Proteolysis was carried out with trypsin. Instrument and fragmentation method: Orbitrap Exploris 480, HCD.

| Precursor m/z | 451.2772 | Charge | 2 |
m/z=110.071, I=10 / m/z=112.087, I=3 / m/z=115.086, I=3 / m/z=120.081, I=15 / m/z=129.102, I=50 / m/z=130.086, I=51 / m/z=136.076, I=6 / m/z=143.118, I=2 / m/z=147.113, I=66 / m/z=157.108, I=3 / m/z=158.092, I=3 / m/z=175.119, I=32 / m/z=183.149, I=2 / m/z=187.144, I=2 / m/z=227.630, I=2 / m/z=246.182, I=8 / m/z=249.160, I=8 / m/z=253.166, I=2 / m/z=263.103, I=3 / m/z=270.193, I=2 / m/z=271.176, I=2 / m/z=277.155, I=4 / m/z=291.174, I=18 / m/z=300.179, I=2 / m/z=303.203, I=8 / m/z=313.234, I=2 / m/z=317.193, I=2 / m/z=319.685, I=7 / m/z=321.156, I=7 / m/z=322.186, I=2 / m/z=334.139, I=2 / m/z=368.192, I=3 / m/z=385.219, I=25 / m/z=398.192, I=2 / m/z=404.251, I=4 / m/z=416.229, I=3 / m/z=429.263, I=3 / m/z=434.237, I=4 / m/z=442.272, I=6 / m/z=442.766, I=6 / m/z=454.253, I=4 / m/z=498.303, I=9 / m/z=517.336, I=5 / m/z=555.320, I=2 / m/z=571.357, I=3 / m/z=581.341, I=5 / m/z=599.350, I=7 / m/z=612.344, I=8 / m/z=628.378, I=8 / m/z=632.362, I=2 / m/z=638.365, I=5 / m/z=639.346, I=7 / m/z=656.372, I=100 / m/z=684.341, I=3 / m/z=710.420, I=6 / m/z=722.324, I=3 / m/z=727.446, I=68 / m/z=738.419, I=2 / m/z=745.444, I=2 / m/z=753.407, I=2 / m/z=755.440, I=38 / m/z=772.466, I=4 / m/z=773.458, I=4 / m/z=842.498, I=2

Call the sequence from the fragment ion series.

The precursor is at m/z 451.2772, its charge is 2+, and its neutral mass is 900.540 Da.

y series | from C-terminus | start H2O + H+ (19.018):
y1 147.113: +128.095 = K
y2 246.182: +99.069 = V
y3 303.203: +57.021 = G
y4 404.251: +101.048 = T
y5 517.336: +113.085 = L/I
y6 632.362: +115.026 = D
y7 745.444: +113.082 = L/I
The last y ion falls 156.10 short of MH+, which corresponds to R

The b ladder begins at 1.007 (a proton) and is read from the N-terminus:
b2 270.193: +269.186 = a mass that would fit L/I + R
b3 385.219: +115.026 = D
b4 498.303: +113.084 = L/I
b5 599.350: +101.047 = T
b6 656.372: +57.022 = G
b7 755.440: +99.068 = V
Taking water and the last b ion from MH+ leaves 128.10 = K

The matched sequence, RLDITGVK, has a theoretical mass of 900.539 Da. The masses do not tell L from I, so that choice is not read from the ladders.

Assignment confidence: secure, 99%
Peak annotations: 147.113 -> y1; 246.182 -> y2; 303.203 -> y3; 404.251 -> y4; 517.336 -> y5; 632.362 -> y6; 745.444 -> y7; 270.193 -> b2; 385.219 -> b3; 498.303 -> b4; 599.350 -> b5; 300.179 -> b5^2+; 656.372 -> b6; 755.440 -> b7; 129.102 -> y1-H2O; 130.086 -> y1-NH3; 253.166 -> b2-NH3; 368.192 -> b3-NH3; 581.341 -> b5-H2O; 291.174 -> b5-H2O^2+; 638.365 -> b6-H2O; 639.346 -> b6-NH3; 319.685 -> b6-H2O^2+; 738.419 -> b7-NH3; 571.357 -> a5; 628.378 -> a6; 727.446 -> a7; 442.272 -> p-H2O^2+; 442.766 -> p-NH3^2+; 112.087 -> Imm-R-NH3